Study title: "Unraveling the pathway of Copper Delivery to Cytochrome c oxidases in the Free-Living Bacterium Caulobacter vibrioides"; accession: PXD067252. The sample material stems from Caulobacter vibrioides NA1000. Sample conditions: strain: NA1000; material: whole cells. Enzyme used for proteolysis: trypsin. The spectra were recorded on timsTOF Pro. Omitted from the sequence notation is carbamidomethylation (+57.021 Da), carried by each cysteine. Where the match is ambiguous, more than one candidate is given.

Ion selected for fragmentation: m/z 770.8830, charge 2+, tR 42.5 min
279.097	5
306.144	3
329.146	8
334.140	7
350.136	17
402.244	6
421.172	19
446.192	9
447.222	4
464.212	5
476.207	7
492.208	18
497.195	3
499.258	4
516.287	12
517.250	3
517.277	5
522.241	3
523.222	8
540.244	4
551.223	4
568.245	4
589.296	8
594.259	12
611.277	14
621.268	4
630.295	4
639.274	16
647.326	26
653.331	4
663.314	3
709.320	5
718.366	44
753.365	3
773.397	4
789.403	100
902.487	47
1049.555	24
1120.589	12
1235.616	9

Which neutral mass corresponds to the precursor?
Neutral mass: 1539.751 Da; formula: (m/z − 1.00728) × 2.

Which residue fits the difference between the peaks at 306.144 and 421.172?
Delta = 115.028; match: aspartate (D) (residue mass 115.027).

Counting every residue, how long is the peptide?
14 amino acid residues.

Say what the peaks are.
402.24	y3 +QVR
516.29	y4 +N
647.33	y5 +M
718.37	y6 +A
789.40	y7 +A
902.49	y8 +I
1049.56	y9 +F
1120.59	y10 +A
1235.62	y11 +D
306.14	b3 +AAY
421.17	b4 +D
492.21	b5 +A
639.27	b6 +F
499.26	y4-NH3
630.30	y5-NH3
621.27	b6-H2O
464.21	a5
611.28	a6
279.10	YD internal
334.14	DAF internal
350.14	AYD internal
447.22	DAFI internal

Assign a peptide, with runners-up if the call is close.
AAYDAFIAAMNQVR
Certainty: firm, 99%
Also possible: none close

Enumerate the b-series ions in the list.
b3, b4, b5 and b6.

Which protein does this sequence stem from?
aldehyde dehydrogenase (NAD(+)) (CCNA_01274, A0A0H3C7Q9), residues 341 to 354.

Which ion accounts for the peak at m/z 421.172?
m/z: 421.172 | Ion: b4 | Description: the first 4 residues (AAYD), charge 1+

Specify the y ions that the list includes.
y3, y4, y5, y6, y7, y8, y9, y10 and y11.